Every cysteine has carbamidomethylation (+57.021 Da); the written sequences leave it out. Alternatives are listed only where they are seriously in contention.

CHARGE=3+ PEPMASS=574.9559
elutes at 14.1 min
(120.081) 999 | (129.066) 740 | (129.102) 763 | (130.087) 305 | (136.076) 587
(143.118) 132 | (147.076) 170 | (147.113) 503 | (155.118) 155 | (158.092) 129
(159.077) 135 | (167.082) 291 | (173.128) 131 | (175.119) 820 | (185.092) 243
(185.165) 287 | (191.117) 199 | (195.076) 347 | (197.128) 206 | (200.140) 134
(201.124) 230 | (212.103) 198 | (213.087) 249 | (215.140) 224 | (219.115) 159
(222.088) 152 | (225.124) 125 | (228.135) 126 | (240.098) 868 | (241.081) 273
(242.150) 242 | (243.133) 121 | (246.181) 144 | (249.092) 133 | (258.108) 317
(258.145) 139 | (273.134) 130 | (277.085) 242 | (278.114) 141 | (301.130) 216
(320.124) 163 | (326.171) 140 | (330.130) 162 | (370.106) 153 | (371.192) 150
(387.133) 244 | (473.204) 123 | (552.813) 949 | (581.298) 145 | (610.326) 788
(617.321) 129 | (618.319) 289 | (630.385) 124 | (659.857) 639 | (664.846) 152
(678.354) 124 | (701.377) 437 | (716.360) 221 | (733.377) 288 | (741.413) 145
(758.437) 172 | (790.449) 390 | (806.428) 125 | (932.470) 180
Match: EQM(ox)VDASRPELLYR (90%)
Modifications: oxidation on M3
Precursor error: +3.0 ppm
Explained intensity: 37%
Bonds covered: 6 of 13
From protein: Alpha-1,3-mannosyl-glycoprotein 2-beta-N-acetylglucosaminyltransferase (MGAT1, P26572)
Residues: 247-260
Measured neutral mass: 1721.846 Da
Annotated peaks: y9^2 (552.813); b2-H2O (240.098); y1 (175.119); y10^2 (610.326); y11^2 (659.857); Y immonium (136.076); y12-CH4SO^2 (701.377); y6 (790.449); b2 (258.108); y12^2 (733.377); b2-NH3 (241.081); b3-H2O (387.133); y1-NH3 (158.092)

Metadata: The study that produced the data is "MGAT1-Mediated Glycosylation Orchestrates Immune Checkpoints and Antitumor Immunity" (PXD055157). This one is from Homo sapiens. For digestion, trypsin was used. Acquisition details: instrument Q Exactive Plus, fragmentation HCD.